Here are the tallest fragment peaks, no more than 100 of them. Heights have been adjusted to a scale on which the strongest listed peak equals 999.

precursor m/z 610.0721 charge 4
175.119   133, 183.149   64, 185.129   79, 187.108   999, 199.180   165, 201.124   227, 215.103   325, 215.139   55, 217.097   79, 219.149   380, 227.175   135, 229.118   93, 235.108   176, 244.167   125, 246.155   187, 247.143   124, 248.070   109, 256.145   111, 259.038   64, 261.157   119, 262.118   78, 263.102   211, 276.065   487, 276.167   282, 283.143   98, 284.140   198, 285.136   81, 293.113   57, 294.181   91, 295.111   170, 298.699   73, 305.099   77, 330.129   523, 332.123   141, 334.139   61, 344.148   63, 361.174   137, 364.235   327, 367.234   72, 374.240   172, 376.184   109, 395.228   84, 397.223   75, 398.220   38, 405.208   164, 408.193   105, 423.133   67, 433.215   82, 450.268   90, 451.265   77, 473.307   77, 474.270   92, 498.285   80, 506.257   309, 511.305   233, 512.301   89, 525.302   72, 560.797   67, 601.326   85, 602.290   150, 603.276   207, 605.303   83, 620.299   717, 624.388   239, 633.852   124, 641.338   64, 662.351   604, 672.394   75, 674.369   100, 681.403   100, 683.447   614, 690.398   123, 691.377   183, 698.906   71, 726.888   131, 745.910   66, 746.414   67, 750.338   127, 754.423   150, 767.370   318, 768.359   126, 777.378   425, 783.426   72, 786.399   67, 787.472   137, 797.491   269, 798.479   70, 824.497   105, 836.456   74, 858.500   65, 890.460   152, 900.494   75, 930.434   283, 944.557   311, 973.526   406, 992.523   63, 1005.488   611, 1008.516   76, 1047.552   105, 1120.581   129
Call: IIHFIGSSKPWLQYFNTETR [99%]
Molecular formula: C115H169N29O30 | Monoisotopic mass: 2436.2590 Da | Error: +0.1 ppm | Order not shown by the fragments: S7-W11
Labelled peaks: 175.119 -> y1, 199.180 -> a2, 227.175 -> b2, 276.167 -> y2, 364.235 -> b3, 397.223 -> PWL internal, 398.220 -> IHF internal, 405.208 -> y3, 506.257 -> y4, 511.305 -> b4, 602.290 -> y5-H2O, 603.276 -> y5-NH3, 605.303 -> y15 3+, 620.299 -> y5, 624.388 -> b5, 633.852 -> b11 2+, 681.403 -> b6, 690.398 -> b12 2+, 745.910 -> b13-NH3 2+, 746.414 -> b13-NH3 2+ 13C, 750.338 -> y6-NH3, 754.423 -> b13 2+, 767.370 -> y6, 900.494 -> b15-H2O 2+, 930.434 -> y7, 1008.516 -> b17-NH3 2+
Likely interfering peptide: DC[Carbamidomethyl]FNPLVNLK [z=2] - 276.065 -> b2, 374.240 -> y3, 423.133 -> b3, 473.307 -> y4, 683.447 -> y6, 797.491 -> y7, 944.557 -> y8

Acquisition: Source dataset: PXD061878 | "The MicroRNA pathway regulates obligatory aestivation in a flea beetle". Sample origin: Psylliodes chrysocephalus. The sample: material: whole body, adult females (pool of 4). The protein sample was treated with trypsin for digestion. Peptides were fragmented with HCD and the spectra were recorded on Q Exactive.